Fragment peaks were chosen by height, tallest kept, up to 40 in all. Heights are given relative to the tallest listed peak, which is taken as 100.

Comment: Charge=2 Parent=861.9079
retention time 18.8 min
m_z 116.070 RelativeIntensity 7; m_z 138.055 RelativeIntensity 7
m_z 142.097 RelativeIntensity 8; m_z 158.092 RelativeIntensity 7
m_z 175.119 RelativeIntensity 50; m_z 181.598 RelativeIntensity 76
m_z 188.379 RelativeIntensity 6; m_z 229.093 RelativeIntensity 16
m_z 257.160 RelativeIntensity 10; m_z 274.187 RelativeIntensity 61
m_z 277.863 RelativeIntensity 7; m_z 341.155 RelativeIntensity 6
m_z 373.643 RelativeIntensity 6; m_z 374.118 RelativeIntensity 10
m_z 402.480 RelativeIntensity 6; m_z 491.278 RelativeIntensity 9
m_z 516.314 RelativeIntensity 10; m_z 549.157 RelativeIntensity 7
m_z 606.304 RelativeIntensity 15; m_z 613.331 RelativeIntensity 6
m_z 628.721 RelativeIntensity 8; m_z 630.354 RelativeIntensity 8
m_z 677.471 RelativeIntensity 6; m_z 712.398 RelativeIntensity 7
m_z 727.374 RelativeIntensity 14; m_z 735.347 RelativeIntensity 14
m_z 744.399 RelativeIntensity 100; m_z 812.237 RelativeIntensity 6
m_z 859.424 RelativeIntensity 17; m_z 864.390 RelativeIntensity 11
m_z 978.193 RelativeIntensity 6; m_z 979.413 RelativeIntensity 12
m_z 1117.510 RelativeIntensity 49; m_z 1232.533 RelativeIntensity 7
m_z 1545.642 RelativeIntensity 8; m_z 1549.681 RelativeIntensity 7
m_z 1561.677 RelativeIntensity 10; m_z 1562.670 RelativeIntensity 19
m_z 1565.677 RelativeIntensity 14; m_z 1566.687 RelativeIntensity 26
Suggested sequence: (tmtpro)-GEDEEDNNLEVR
Confidence: 0.99
Runners-up: -
Chemical formula: C63[13C]7H112N18[15N]2O30
Calculated mass: 1721.8029 Da
Precursor mass error: -0.9 ppm
Cleavages seen: 9 of 11
Source protein: Dolichyl-diphosphooligosaccharide--protein glycosyltransferase subunit 1 (Rpn1, Q91YQ5)
Location: 91-102
Protein's organism: Mus musculus
Observed mass: 1721.801 Da
Annotated peaks: {"y6": 744.40, "y2": 274.19, "y1": 175.12, "y9": 1117.51, "y7": 859.42, "NN internal": 229.09, "b3": 606.30, "b4": 735.35, "y6-NH3": 727.37, "b6": 979.41, "b5": 864.39, "EDE internal": 374.12, "y2-NH3": 257.16, "y4": 516.31, "b2": 491.28, "y5": 630.35, "y10": 1232.53, "y1-NH3": 158.09, "y5-NH3": 613.33}

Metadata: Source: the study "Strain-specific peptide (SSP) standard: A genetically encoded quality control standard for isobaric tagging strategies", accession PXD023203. The sample was taken from Mus musculus. A TMTpro 16-plex reference sample built from liver proteomes of eight genetically divergent mouse strains serves as a standard to measure reporter-ion interference, using peptides carrying strain-specific missense variants. The same mixed standard was injected in triplicate with three acquisition methods (high-resolution MS2, SPS-MS3, real-time-search MS3), each with and without FAIMS ion mobility. Mouse liver proteins digested with trypsin, peptides labelled with TMTpro 16-plex, pooled 1:1 across channels, C18 SPE; Orbitrap Eclipse LC-MS with hrMS2, SPS-MS3 or RTS-MS3 acquisition, with or without FAIMS. Experimental condition: material: liver; mixed channels: liver from 8 mouse strains (129S1/SvImJ, A/J, C57BL/6J, CAST/EiJ, NOD/ShiLtJ, NZO/HlLtJ, PWK/PhJ, WSB/EiJ). Proteins were proteolysed with trypsin. Mass spectrometer: Orbitrap Eclipse. Fragmentation method: HCD.